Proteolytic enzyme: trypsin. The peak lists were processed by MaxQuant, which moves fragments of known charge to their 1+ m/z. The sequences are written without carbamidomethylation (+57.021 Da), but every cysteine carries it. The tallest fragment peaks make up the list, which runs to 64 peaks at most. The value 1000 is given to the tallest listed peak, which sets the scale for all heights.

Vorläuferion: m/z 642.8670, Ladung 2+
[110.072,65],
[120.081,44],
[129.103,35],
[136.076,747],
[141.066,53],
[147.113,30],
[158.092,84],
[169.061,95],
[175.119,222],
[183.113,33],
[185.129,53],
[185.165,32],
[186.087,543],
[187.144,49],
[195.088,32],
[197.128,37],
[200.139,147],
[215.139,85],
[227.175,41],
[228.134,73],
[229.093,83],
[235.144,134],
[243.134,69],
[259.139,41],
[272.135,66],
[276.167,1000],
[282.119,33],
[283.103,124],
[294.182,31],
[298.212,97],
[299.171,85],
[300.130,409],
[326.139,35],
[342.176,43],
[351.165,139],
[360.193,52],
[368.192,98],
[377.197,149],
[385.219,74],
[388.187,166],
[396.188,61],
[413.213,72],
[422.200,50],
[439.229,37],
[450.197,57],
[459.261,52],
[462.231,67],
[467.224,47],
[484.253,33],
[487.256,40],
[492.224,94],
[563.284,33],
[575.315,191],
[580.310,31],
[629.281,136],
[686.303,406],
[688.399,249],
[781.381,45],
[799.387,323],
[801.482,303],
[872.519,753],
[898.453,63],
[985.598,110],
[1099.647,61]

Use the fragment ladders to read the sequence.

Precursor m/z 642.8670, charge 2+, neutral mass 1283.719 Da.

y-ion series, C-terminus onward, starting at 19.018 (water plus a proton):
y1 175.119: +156.101 = R
y2 276.167: +101.048 = T
y 462.231: +186.064 = possibly W, or A + D, or E + G
y 575.315: +113.084 = L/I
y 688.399: +113.084 = L/I
y 801.482: +113.083 = L/I
y 872.519: +71.037 = A
y 985.598: +113.079 = L/I
y 1099.647: +114.049 = N
What remains between the final y ion and the whole peptide (MH+)? 185.08 = possibly A + N, or G + Q

b ions: N-terminus first, starting mass one proton (1.007):
b2 186.087: +185.080 = possibly A + N, or G + Q
b3 300.130: +114.043 = N
b4 413.213: +113.083 = L/I
b5 484.253: +71.040 = A

Partial sequence: [gap 185.080]NLALLL[gap 186.064]TR. L = Leu or Ile.

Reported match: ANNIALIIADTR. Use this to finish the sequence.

AN weighs 185.080, for the gap of 185.080.
AD weighs 186.064, for the gap of 186.064.
Its calculated mass is 1283.720 Da, and the precursor gives 1283.719.

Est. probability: 99%
Interpreted peaks:
mz,ion
158.09,a2
169.06,b2-NH3
175.12,y1
185.13,internal IA
186.09,b2
200.14,internal NI-CO
227.18,internal LI
228.13,internal NI
229.09,internal NN
259.14,y2-NH3
272.14,a3
276.17,y2
282.12,b3-H2O
283.10,b3-NH3
298.21,internal IAL
299.17,internal NIA
300.13,b3
342.18,internal NNI
385.22,a4
396.19,b4-NH3
413.21,b4
462.23,y4
467.22,b5-NH3
484.25,b5
575.32,y5
580.31,b6-NH3
688.40,y6
801.48,y7
872.52,y8
985.60,y9
1099.65,y10